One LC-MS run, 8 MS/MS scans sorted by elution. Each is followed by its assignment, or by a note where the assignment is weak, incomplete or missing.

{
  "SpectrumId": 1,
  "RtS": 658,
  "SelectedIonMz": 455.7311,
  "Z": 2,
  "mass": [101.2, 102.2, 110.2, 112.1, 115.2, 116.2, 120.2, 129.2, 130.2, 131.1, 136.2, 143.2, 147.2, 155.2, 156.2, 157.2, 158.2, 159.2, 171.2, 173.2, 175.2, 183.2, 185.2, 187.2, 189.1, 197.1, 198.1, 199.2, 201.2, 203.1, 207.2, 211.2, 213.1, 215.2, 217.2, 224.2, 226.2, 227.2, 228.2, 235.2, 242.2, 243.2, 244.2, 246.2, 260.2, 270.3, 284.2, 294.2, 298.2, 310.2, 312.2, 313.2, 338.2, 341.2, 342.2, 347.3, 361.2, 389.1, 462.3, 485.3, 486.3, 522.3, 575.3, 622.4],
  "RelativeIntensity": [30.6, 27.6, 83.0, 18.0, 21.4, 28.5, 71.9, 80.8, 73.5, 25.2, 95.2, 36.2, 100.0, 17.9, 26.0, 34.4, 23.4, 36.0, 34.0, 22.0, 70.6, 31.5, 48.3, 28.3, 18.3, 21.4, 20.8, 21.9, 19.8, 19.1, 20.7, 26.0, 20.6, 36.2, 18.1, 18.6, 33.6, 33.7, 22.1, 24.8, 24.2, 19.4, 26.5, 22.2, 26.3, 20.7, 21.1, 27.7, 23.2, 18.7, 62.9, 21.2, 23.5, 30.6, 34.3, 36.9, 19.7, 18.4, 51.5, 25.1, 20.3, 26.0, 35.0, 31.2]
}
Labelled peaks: 147.2 is y1, 260.2 is y2, 347.3 is y3, 462.3 is y4, 575.3 is y5, 235.2 is b2, 129.2 is y1-H2O, 242.2 is y2-H2O, 217.2 is b2-H2O, 120.2 is a1, 207.2 is a2
Best match: M(+15.99)STIDSLK
Confidence in the match: highly likely, 95%
Error: -0.1 ppm; Bonds covered: 6 of 7; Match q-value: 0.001; Species: Apis mellifera

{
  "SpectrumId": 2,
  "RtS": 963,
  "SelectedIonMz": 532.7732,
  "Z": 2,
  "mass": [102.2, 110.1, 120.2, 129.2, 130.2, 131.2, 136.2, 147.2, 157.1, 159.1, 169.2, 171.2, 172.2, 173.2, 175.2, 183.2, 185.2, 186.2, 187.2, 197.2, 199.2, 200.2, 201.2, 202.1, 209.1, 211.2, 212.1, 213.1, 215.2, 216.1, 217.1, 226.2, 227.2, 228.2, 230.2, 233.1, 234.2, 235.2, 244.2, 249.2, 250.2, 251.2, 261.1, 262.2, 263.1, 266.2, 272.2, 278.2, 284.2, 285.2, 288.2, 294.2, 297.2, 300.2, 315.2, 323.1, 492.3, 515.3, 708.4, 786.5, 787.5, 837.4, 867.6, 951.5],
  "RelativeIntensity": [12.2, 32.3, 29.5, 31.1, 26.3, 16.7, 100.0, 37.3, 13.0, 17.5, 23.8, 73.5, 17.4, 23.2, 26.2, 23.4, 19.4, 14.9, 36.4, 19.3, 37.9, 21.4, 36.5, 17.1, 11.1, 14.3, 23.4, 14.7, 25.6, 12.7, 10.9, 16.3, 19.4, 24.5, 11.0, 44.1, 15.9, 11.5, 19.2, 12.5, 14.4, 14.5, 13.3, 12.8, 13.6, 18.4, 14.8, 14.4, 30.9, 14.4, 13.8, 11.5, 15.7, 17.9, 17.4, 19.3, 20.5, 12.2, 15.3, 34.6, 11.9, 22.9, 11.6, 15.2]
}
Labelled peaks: 175.2 is y1, 492.3 is y4, 708.4 is y6, 837.4 is y7, 951.5 is y8, 228.2 is b2, 157.1 is y1-H2O, 211.2 is b2-NH3, 120.2 is imm. F
Best match: LNESEAVFR
Confidence in the match: about even, 55%

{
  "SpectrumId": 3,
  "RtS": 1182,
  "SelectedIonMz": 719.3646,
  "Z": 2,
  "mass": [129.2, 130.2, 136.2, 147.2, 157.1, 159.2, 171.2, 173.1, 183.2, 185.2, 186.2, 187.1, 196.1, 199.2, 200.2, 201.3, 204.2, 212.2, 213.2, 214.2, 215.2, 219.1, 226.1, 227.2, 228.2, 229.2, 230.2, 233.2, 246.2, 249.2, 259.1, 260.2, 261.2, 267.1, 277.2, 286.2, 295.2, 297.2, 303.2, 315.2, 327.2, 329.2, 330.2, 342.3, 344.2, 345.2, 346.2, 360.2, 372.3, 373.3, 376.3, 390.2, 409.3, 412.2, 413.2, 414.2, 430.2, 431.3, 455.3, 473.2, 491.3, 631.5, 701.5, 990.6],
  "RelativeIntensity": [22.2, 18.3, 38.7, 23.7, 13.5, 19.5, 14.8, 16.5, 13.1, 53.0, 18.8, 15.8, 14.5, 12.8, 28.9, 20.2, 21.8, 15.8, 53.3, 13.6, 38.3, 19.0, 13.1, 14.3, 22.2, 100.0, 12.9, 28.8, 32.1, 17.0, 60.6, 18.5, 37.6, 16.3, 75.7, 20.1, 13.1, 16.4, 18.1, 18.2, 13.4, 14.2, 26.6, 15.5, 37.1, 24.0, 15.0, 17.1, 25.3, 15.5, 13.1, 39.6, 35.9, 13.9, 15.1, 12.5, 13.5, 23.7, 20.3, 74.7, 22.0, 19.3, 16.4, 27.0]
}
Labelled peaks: 147.2 is y1, 204.2 is y2, 303.2 is y3, 431.3 is y4, 631.5 is y6, 990.6 is y9, 246.2 is b3, 129.2 is y1-H2O, 286.2 is y3-NH3, 228.2 is b3-H2O, 315.2 is b4-H2O, 430.2 is b5-H2O, 136.2 is imm. Y
Best match: SGTSDPYVTVQVGK
Confidence in the match: almost certain, 99%
Error: -0.1 ppm; Bonds covered: 7 of 13; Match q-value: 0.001; Species: Apis mellifera

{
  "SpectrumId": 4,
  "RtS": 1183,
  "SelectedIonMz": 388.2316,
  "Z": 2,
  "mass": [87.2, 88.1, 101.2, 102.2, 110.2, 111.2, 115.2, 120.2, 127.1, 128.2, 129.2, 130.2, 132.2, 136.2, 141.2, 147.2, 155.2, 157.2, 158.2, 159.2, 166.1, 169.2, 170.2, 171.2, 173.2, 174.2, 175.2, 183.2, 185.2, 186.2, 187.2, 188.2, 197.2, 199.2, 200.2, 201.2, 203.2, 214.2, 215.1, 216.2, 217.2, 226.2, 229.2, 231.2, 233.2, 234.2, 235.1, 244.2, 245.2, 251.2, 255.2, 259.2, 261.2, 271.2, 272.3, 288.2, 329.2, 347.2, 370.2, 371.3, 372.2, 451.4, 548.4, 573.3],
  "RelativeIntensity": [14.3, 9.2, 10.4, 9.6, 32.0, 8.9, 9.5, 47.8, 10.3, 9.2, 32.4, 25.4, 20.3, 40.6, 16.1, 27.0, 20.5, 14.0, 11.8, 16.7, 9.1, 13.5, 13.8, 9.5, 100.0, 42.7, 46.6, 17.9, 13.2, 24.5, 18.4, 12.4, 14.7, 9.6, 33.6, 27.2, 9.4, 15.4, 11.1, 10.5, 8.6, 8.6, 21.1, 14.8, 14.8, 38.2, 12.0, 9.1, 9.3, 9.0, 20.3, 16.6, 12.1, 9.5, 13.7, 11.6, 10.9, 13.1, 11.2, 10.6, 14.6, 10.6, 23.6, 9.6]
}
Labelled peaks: 147.2 is y1, 234.2 is y2, 347.2 is y3, 129.2 is y1-H2O, 183.2 is b2-H2O, 173.2 is a2
Best match: SILDISK
Confidence in the match: highly likely, 85%
Error: -0.1 ppm; Bonds covered: 3 of 6; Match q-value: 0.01

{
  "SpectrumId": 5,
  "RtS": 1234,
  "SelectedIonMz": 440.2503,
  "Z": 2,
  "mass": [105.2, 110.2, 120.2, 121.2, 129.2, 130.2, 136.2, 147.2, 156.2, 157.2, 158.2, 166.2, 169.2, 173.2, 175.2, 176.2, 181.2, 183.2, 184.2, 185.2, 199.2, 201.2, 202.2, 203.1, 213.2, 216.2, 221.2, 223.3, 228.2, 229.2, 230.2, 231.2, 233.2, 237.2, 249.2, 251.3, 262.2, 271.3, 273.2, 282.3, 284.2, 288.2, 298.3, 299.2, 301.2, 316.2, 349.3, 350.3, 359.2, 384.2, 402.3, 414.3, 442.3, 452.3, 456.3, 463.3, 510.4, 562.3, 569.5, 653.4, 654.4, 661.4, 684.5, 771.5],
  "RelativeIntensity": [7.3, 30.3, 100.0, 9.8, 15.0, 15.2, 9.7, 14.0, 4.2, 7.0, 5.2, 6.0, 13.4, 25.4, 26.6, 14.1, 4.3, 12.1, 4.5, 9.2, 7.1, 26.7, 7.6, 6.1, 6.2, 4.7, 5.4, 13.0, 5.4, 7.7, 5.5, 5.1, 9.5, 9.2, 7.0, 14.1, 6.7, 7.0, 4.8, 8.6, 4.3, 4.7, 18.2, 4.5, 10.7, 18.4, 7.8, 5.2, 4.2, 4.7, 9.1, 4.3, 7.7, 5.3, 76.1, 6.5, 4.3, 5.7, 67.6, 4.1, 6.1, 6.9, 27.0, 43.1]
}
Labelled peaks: -
Best match: no peptide assigned

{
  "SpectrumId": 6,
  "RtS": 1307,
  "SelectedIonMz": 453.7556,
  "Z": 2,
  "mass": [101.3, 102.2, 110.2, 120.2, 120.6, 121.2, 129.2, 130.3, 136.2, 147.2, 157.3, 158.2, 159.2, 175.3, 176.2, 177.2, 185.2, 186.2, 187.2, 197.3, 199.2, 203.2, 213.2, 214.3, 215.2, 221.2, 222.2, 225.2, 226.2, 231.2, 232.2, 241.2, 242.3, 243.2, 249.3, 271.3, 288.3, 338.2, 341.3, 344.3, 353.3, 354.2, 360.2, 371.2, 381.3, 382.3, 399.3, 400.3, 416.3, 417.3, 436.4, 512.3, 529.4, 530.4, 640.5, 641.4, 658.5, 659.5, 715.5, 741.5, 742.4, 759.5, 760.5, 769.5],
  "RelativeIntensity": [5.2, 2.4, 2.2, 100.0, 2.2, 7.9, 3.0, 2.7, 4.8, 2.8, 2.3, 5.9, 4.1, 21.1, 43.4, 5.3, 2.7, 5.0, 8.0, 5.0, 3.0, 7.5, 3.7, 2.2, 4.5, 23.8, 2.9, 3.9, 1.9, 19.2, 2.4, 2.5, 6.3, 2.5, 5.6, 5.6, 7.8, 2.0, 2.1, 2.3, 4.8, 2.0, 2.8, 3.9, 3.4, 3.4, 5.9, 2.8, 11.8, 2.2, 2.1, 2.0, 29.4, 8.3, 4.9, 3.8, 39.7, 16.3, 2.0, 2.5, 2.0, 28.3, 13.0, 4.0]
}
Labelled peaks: 175.3 is y1, 288.3 is y2, 416.3 is y3, 529.4 is y4, 658.5 is y5, 759.5 is y6, 249.3 is b2, 158.2 is y1-NH3, 271.3 is y2-NH3, 399.3 is y3-NH3, 512.3 is y4-NH3, 640.5 is y5-H2O, 741.5 is y6-H2O, 231.2 is b2-H2O, 360.2 is b3-H2O, 715.5 is b6-NH3, 221.2 is a2, 417.3 is y3 isotope, 530.4 is y4 isotope, 659.5 is y5 isotope, 760.5 is y6 isotope
Best match: FTELQLR
Confidence in the match: almost certain, 98%
Error: -0.5 ppm; Bonds covered: 6 of 6; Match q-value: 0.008; Species: Apis mellifera

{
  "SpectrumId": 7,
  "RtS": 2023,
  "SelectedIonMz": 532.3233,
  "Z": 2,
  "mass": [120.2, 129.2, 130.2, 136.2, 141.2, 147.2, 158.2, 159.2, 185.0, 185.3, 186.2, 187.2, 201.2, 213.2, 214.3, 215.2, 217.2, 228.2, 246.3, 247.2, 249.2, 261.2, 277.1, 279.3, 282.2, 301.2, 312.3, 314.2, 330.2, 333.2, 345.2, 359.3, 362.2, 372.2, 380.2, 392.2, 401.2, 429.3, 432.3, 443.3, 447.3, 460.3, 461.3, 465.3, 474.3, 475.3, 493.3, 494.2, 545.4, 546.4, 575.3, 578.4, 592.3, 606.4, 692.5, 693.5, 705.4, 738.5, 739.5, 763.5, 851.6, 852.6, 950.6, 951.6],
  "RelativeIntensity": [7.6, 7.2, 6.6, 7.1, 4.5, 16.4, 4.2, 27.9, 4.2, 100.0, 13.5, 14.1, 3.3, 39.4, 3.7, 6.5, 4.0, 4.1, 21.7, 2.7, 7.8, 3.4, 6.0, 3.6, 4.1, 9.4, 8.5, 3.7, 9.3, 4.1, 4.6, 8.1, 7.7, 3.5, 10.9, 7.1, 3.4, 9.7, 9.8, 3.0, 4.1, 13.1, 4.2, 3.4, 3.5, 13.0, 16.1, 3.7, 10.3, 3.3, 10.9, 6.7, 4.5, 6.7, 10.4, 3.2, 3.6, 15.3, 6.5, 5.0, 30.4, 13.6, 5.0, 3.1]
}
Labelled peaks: 147.2 is y1, 246.3 is y2, 359.3 is y3, 460.3 is y4, 575.3 is y5, 738.5 is y6, 851.6 is y7, 950.6 is y8, 213.2 is b2, 705.4 is b6, 129.2 is y1-H2O, 228.2 is y2-H2O, 443.3 is y4-NH3, 185.3 is a2, 136.2 is imm. Y, 739.5 is y6 isotope, 852.6 is y7 isotope, 951.6 is y8 isotope
Best match: IVLYDTLVK
Confidence in the match: almost certain, 99%
Error: -0.4 ppm; Bonds covered: 8 of 8; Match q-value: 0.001; Species: Apis mellifera

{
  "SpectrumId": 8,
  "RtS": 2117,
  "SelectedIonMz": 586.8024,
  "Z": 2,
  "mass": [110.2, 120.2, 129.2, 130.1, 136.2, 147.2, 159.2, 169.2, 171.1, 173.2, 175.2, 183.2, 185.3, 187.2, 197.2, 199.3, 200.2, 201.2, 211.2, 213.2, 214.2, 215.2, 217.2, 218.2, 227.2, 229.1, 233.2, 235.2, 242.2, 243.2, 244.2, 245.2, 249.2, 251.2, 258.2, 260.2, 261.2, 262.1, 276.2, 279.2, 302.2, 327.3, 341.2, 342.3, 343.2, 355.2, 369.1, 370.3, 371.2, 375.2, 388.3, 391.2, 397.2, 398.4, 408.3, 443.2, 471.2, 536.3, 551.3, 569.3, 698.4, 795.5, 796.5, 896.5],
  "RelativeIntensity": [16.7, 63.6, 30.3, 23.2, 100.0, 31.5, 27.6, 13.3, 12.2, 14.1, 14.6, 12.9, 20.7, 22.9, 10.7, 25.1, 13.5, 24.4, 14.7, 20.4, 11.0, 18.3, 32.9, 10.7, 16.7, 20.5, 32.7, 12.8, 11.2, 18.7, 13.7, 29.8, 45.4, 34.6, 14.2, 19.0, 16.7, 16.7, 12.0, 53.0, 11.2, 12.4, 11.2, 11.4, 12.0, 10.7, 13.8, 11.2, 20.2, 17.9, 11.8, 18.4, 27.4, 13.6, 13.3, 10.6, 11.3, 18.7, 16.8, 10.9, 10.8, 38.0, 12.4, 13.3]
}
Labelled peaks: 147.2 is y1, 260.2 is y2, 388.3 is y3, 551.3 is y4, 698.4 is y5, 795.5 is y6, 279.2 is b2, 129.2 is y1-H2O, 242.2 is y2-H2O, 243.2 is y2-NH3, 896.5 is b7-NH3, 251.2 is a2, 120.2 is imm. F, 796.5 is y6 isotope
Best match: YDVPFYQLK
Confidence in the match: almost certain, 99%
Error: -0.9 ppm; Bonds covered: 7 of 8; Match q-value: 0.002; Species: Apis mellifera

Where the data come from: In terms of species, the sample is from Apis mellifera. Sample details: material: hemocytes; extract: cell-surface tryptic shaving peptides. Digestion enzyme: trypsin. Instrument: Orbitrap Exploris 240; fragmentation: HCD. Fragments were measured at unit resolution, so match them within 0.5 m/z.